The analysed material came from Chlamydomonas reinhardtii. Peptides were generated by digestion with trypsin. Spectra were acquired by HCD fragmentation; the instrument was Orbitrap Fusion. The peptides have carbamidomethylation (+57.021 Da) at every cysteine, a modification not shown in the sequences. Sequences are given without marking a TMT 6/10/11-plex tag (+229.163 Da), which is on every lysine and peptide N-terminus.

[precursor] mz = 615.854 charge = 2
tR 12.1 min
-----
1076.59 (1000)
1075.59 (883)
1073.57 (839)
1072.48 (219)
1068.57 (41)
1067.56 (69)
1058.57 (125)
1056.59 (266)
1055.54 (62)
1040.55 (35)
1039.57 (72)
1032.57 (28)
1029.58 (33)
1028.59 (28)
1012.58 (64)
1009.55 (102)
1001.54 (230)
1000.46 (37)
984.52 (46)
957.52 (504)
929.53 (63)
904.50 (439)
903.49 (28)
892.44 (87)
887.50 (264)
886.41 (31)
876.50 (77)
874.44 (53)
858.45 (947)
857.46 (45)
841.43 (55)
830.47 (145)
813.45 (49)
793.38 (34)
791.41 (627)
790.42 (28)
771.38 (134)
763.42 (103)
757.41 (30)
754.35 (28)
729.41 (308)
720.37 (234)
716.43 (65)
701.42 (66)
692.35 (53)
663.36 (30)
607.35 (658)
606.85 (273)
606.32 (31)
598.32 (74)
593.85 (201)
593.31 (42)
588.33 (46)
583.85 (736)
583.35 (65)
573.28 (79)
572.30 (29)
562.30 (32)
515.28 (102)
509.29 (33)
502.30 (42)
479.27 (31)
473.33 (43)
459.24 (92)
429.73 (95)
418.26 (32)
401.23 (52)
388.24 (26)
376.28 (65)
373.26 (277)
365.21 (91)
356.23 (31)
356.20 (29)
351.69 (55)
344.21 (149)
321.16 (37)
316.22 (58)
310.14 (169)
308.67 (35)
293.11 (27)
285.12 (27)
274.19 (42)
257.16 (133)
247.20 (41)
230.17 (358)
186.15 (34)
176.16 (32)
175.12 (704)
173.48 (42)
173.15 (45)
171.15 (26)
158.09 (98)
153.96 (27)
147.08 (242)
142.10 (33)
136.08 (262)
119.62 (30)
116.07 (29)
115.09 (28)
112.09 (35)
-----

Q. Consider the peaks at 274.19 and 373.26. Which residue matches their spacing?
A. Observed difference: 99.07. Matching residue: valine (V). Residue mass: 99.07.

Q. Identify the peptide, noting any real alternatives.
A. NGNTIEVVR (confidence 0.99)

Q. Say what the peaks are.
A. 112.09 R-NH3 immonium, 158.09 y1-NH3, 175.12 y1, 230.17 whole tag, 257.16 y2-NH3, 274.19 y2, 316.22 a1, 344.21 b1, 356.23 y3-NH3, 373.26 y3, 401.23 b2, 502.30 y4, 515.28 b3, 598.32 b4-H2O, 606.85 prec-H2O++, 607.35 prec-NH3++, 716.43 y6, 729.41 b5, 813.45 y7-NH3, 830.47 y7, 841.43 b6-NH3, 858.45 b6, 887.50 y8, 929.53 a7, 957.52 b7, 1028.59 a8, 1039.57 b8-NH3, 1056.59 b8

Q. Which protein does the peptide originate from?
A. cGMP-dependent protein kinase (CL-PK2, Q9FXQ0), residues 331 to 339; number of other genes with the same peptide: 2.

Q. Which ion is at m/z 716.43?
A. m/z: 716.43 | Ion: y6 | Description: the last 6 residues (TIEVVR), charge 1+

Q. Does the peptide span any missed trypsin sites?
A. No, none.

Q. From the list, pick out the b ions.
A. b1, b2, b3, b5, b6, b7 and b8.